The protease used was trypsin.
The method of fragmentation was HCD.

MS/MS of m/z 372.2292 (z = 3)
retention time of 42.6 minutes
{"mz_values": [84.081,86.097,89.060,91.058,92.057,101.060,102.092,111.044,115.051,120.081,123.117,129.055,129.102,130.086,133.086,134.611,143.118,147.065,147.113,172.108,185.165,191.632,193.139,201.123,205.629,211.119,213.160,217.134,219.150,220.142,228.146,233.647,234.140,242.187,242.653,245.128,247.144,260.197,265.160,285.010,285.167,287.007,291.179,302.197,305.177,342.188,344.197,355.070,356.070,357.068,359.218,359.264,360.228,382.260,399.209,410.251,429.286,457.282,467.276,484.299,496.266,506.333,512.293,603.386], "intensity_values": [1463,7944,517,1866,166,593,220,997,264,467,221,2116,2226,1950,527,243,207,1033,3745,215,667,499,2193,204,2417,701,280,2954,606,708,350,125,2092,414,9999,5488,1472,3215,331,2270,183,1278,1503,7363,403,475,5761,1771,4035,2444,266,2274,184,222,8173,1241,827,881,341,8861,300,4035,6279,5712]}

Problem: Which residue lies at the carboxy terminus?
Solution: Lysine (K).

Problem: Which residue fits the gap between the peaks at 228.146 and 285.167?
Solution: Spacing 57.021 -> glycine (G), residue mass 57.021.

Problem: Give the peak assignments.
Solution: 484.299: a6 | 399.209: b5 | 86.097: L/I immonium | 302.197: y5 2+ | 512.293: b6 | 344.197: internal PFV | 603.386: y5 | 245.128: internal PF | 506.333: y4 | 147.113: y1 | 260.197: y2 | 217.134: internal PF-CO | 359.264: y3 | 129.102: y1-H2O | 130.086: y1-NH3 | 247.144: internal FV | 84.081: K-NH3 immonium | 457.282: internal LPFV | 211.119: b2-NH3 | 185.165: internal VI-CO | 219.150: internal FV-CO | 342.188: b4 | 120.081: F immonium | 242.187: y2-H2O | 305.177: b7 2+ | 228.146: b2 | 213.160: internal VI | 115.051: internal GG | 360.228: internal FVI | 285.167: b3

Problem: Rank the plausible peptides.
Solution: GR[+14.0157]GGGLPFVIK
Certainty: 99%
Not ruled out: nothing close

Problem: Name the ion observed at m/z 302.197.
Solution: Identity of m/z 302.197: y5 2+ - the last 5 residues (PFVIK), charge 2+.

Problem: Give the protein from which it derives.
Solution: Histone-lysine N-methyltransferase 2B (KMT2B, Q9UMN6), residues 296 to 306.

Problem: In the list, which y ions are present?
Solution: y1, y2, y3, y4 and y5.